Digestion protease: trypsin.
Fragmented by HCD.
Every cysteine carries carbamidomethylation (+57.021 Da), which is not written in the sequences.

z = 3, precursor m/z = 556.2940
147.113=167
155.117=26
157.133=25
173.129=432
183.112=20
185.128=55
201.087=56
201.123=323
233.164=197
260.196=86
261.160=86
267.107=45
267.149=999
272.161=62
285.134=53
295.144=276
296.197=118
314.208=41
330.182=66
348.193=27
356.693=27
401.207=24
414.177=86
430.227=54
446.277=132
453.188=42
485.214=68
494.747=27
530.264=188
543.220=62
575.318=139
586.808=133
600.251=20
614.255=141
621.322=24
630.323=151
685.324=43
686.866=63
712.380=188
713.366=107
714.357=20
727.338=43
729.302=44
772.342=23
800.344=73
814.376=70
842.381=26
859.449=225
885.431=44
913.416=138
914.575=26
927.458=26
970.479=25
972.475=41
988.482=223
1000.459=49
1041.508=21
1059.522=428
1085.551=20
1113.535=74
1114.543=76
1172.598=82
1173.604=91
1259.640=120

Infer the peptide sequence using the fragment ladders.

The precursor, m/z 556.2940 with charge state 3+, has neutral mass 1665.860 Da.

Reading from the C-terminal end, the y series starts at water plus a proton (19.018):
y1 147.113: +128.095 = K
y2 260.196: +113.083 = L/I
y3 446.277: +186.081 = W
y4 575.318: +129.041 = E
y5 712.380: +137.062 = H
y6 859.449: +147.069 = F
y7 988.482: +129.033 = E
y8 1059.522: +71.040 = A
y9 1172.598: +113.076 = L/I
y10 1259.640: +87.042 = S
MH+ exceeds the last y ion by 407.23, corresponding to a stretch of undetermined residues

These singly charged ions give only part of the sequence: (407.23 Da)SLAEFHEWLK. Mass does not tell L from I, so L stands for either.

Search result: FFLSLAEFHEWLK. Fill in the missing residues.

The gap of 407.23 is FFL, calculated 407.221.
Peptide mass: 1665.856 Da (calculated).

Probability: 0.99
Peak assignments: {"y1": 147.113, "y2": 260.196, "y3": 446.277, "y4": 575.318, "y5": 712.380, "y5 2+": 356.693, "y6": 859.449, "y6 2+": 430.227, "y7": 988.482, "y7 2+": 494.747, "y8": 1059.522, "y8 2+": 530.264, "y9": 1172.598, "y9 2+": 586.808, "y10": 1259.640, "y10 2+": 630.323, "y11 2+": 686.866, "b2": 295.144, "y7-H2O": 970.479, "y8-H2O": 1041.508, "y10-H2O 2+": 621.322, "a2": 267.149, "internal LA-CO": 157.133, "internal LS-CO": 173.129, "internal LS-H2O": 183.112, "internal LA": 185.128, "internal AE": 201.087, "internal LS": 201.123, "internal FL-CO": 233.164, "internal FL": 261.160, "internal HE": 267.107, "internal SLA": 272.161, "internal FH": 285.134, "internal LSL-H2O": 296.197, "internal LSL": 314.208, "internal FLS-H2O": 330.182, "internal FLS": 348.193, "internal EFH": 414.177, "internal HEW": 453.188, "internal AEFH": 485.214, "internal EFHE": 543.220, "internal FHEW": 600.251, "y9 iso1": 1173.604}